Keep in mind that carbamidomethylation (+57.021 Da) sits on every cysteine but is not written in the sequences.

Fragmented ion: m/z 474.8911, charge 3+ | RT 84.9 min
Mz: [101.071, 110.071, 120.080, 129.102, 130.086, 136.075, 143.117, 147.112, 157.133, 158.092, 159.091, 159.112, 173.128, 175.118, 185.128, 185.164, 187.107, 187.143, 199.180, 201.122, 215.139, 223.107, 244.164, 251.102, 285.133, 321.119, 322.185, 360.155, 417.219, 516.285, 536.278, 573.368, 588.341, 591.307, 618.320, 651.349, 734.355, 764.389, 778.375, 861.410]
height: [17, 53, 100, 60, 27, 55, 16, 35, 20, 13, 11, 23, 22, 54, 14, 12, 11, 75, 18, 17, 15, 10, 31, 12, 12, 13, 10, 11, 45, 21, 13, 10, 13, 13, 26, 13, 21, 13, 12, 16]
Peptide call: VNFHM[Oxidation]FDVGGQR [90%]
Modifications: oxidation on M5
Elemental formula: C62H91N19O18S
Theoretical neutral mass: 1421.6510 Da
Intensity explained: 32%
Cleavages seen: 4 of 11
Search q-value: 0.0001
Observed mass: 1421.651 Da
Ions assigned: immonium Q (101.071) | immonium H (110.071) | immonium F (120.080) | y1-NH3 (158.092) | y1 (175.118) | y4 (417.219) | y5 (516.285) | y7 (778.375)

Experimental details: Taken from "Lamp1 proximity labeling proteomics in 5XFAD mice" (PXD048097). Sampled organism(s): Mus musculus. Conditions of this sample: treatment: proximity labeling with Lamp1 bait. The protease here was trypsin. The measurements used Q Exactive as the mass spectrometer and HCD for fragmentation.